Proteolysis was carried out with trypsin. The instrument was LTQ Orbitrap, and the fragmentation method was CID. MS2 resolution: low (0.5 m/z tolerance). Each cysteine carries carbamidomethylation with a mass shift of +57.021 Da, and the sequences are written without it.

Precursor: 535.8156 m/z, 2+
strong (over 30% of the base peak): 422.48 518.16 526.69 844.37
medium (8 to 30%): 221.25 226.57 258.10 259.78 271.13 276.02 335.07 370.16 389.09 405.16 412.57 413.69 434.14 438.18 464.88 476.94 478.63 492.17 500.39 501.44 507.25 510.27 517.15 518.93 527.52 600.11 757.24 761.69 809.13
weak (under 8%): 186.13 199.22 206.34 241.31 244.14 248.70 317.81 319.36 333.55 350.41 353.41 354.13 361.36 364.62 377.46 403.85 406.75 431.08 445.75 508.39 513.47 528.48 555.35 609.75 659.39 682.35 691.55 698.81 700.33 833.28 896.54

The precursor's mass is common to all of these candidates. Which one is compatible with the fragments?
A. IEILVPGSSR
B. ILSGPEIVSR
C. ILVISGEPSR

B; ILSGPEIVSR. Matching the b and y ions to the spectrum gives 2 for A, 8 for B and 5 for C.

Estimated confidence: strong, 95%
Peak annotations: y8 (844.37) | p-H2O²⁺ (526.69) | y8²⁺ (422.48) | y7 (757.24) | a2 (199.22) | b9 (896.54) | y3 (361.36) | b4-H2O (353.41) | y2-H2O (244.14) | y6 (700.33)